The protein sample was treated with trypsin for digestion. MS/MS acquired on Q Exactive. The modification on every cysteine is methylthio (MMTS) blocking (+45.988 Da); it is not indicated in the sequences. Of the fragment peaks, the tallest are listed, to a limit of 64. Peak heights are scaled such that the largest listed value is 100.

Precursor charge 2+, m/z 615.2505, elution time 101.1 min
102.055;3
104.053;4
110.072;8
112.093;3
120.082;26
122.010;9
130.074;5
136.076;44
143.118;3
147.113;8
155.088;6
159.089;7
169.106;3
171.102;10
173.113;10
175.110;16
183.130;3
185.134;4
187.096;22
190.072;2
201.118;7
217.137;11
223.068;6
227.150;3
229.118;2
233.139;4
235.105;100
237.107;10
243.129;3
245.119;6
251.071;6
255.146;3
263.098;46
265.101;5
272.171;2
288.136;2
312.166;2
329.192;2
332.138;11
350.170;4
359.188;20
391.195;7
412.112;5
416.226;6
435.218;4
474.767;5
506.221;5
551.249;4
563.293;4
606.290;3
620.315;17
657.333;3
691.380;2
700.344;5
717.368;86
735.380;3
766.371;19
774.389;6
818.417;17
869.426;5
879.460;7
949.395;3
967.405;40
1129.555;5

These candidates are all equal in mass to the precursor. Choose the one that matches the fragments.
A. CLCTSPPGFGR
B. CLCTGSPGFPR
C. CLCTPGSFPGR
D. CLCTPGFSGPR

D. Ion matches (b and y): 4 for A, 5 for B, 7 for C and 9 for D.

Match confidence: 0.99
Ions assigned: immonium F = 120.082; a1 = 122.010; y2-NH3 = 255.146; y2 = 272.171; y3-NH3 = 312.166; y3 = 329.192; y7 2+ = 359.188; y4 = 416.226; y5 = 563.293; y6 = 620.315; y7-NH3 = 700.344; y7 = 717.368; y8 = 818.417; y9-H2O = 949.395; y9 = 967.405